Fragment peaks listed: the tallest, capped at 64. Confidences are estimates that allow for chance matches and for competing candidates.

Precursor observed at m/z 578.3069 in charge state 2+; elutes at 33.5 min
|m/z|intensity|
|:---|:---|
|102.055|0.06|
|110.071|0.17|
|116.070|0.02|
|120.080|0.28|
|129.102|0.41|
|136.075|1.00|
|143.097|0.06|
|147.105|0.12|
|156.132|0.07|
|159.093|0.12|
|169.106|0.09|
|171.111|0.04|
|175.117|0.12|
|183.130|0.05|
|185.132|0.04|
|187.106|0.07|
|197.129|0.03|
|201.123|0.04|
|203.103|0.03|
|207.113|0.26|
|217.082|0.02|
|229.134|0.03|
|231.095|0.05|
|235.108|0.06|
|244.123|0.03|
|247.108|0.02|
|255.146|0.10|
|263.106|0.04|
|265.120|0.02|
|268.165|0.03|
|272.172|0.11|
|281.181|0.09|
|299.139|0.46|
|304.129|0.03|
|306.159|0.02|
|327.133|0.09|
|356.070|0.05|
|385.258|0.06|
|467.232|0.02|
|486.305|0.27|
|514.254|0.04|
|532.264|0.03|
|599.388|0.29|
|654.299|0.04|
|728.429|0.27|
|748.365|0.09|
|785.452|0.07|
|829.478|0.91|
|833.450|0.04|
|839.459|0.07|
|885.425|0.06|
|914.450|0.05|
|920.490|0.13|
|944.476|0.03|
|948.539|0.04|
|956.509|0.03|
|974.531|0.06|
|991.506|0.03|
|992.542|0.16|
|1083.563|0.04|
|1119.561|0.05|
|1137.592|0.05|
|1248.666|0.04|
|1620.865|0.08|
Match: YYTQ[+0.9840]ITLPR
How sure: 0.99
Alternative assignments: -
Mods: deamidation on Q4; Elemental formula: C54H82N12O16; Theoretical neutral mass: 1154.5972 Da; Precursor mass error: +1.8 ppm; Explained intensity: 53%; Bonds covered: 8 of 8; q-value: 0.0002; Precursor neutral mass: 1154.599 Da; Order taken from the database: none
Fragment annotation: 136.08 imm. Y, 829.48 y7, 299.14 a2, 599.39 y5, 486.31 y4, 728.43 y6, 992.54 y8, 175.12 y1, 272.17 y2, 255.15 y2-NH3, 327.13 b2, 974.53 y8-H2O, 385.26 y3, 265.12 int YT, 247.11 int YT-H2O

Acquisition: Protease for the digest: trypsin.